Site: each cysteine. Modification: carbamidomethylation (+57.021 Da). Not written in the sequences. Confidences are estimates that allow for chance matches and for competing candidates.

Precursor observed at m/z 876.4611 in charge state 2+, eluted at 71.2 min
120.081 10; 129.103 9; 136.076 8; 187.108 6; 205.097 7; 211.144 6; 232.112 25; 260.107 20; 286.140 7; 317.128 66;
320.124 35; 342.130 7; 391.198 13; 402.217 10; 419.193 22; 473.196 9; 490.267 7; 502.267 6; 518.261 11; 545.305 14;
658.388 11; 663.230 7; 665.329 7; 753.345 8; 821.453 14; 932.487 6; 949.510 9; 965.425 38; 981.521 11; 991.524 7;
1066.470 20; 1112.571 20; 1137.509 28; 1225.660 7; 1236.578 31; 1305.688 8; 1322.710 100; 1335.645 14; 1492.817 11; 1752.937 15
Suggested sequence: CVGLPLYQYLGGVNAK (high)
Modified residues: only the fixed ones
Chemical formula: C80H126N20O22S
Theoretical neutral mass: 1750.9076 Da
Precursor error: +0.0 ppm
Order not shown by the fragments: C1-V2, G11-K16
Fragment assignments:
  129.103 y1-H2O+
  136.076 imm. Y
  211.144 internal LP
  232.112 a2+
  260.107 b2+
  317.128 b3+
  391.198 internal YLGG
  502.267 internal PLYQ
  545.305 y6+
  658.388 y7+
  665.329 internal PLYQY
  821.453 y8+
  932.487 y9-NH3+
  949.510 y9+
  1112.571 y10+
  1225.660 y11+
  1305.688 y12-NH3+
  1322.710 y12+
  1492.817 y14+

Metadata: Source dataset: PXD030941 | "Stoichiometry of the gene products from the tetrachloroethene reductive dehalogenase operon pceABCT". Protease: trypsin. The measurements were made on Orbitrap Exploris 480.